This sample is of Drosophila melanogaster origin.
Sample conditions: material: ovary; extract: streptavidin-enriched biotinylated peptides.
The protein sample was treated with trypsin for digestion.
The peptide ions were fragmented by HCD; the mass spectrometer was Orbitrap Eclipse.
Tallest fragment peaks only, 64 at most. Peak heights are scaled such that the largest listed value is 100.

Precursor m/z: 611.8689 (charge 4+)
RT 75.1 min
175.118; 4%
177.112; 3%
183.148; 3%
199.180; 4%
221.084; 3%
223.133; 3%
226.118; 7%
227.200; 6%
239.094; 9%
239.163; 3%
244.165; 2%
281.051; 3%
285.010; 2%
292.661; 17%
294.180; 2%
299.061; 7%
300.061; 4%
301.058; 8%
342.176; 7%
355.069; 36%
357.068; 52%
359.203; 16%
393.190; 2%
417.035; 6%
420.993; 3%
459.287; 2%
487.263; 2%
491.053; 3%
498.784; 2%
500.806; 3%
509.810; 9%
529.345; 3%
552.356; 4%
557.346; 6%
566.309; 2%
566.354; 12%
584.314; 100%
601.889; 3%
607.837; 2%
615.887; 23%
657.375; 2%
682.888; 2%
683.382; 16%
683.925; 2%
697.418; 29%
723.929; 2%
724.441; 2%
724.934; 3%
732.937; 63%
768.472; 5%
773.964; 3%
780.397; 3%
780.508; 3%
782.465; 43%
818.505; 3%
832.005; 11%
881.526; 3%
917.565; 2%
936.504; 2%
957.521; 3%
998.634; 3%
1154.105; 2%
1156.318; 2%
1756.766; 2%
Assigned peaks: 175.118 y1, 226.118 int. PQ, 292.661 y5^2+, 342.176 y3-17, 359.203 y3, 459.287 b9^2+, 487.263 y4, 500.806 b10-18^2+, 509.810 b10^2+, 557.346 b11-18^2+, 566.309 y5-18, 566.354 b11^2+, 584.314 y5, 615.887 b12^2+, 683.382 y6, 697.418 b13^2+, 723.929 b14-18^2+, 732.937 b14^2+, 773.964 b15-17^2+, 780.508 b8, 832.005 b16^2+, 881.526 y8, 917.565 b9
Peptide candidates:
1. AVGIARIVHTLVYAVVVVPQPSR (99%)
PTMs: none
Elemental formula: C113H190N32O28
Share of listed intensity explained: 57%
Backbone bonds with an ion: 14 of 22
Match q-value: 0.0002
Precursor neutral mass: 2443.446 Da
Order taken from the database: A1-V8, P21-S22